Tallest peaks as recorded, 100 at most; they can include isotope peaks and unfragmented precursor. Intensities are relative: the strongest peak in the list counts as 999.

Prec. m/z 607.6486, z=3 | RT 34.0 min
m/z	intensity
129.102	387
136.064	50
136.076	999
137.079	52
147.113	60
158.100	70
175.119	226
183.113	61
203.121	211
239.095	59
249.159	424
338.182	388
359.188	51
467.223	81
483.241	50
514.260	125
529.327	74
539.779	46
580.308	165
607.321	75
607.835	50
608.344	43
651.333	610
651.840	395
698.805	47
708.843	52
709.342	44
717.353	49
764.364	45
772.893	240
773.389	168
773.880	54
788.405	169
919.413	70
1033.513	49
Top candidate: YLKDLREDAHIEYR - 0.99
Precursor error: +1.2 ppm | Intensity explained: 73% | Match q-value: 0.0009 | Residues the ladder does not order: Y1-L2, L5-D8
Assignments:
immonium Y	136.08
immonium Y 13C	137.08
y1	175.12
a2	249.16
y2	338.18
y5^2	359.19
y3	467.22
internal-DLRE	514.26
y4	580.31
y10^2	651.33
y10^2 13C	651.84
y11^2	708.84
y11^2 13C	709.34
y12^2	772.89
y12^2 13C	773.39
y6	788.41

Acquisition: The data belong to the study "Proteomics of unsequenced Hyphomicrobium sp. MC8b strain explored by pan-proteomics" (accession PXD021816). The specimen is from Hyphomicrobium sp. MC8b. Recorded for this sample: strain: MC8b; material: cells; medium: mineral minimal medium; time: exponential phase; genome: PRJEB40967. Peptides were produced with trypsin as the protease. Spectra were acquired on Q Exactive HF.